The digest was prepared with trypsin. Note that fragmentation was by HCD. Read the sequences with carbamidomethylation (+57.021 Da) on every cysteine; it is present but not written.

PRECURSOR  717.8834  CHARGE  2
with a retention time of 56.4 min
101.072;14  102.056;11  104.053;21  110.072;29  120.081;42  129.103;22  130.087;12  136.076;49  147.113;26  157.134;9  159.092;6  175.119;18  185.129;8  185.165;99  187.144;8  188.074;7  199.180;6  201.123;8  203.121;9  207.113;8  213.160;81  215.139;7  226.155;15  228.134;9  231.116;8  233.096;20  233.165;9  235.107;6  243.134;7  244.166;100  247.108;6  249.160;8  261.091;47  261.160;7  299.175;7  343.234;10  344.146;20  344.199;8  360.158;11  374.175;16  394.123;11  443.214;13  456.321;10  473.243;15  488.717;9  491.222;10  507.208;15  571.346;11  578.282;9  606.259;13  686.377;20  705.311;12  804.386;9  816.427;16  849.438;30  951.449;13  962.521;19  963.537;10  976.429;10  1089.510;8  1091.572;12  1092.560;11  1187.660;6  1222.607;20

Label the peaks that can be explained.
y1 at 147.113 | y2 at 244.166 | y3 at 343.234 | y4 at 456.321 | y5 at 571.346 | y6 at 686.377 | y7 at 849.438 | y8 at 962.521 | y9 at 1091.572 | y10 at 1222.607 | b2 at 213.160 | b3 at 344.199 | b4 at 473.243 | y1-H2O at 129.103 | y1-NH3 at 130.087 | y2-H2O at 226.155 | a2 at 185.165 | internal VM-CO at 203.121 | internal EL-CO at 215.139 | internal VM at 231.116 | internal ME-CO at 233.096 | internal EL at 243.134 | internal ME at 261.091 | internal N(+0.98)DI at 344.146 | internal VME at 360.158 | internal MEL at 374.175 | internal YN(+0.98)D at 394.123 | internal N(+0.98)DIV at 443.214 | internal LYN(+0.98)D at 507.208 | Imm-E at 102.056 | Imm-M at 104.053 | Imm-Y at 136.076

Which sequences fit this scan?
IVMELYN(+0.98)DIVPK
Estimated confidence: 99%

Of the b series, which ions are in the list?
b2, b3 and b4.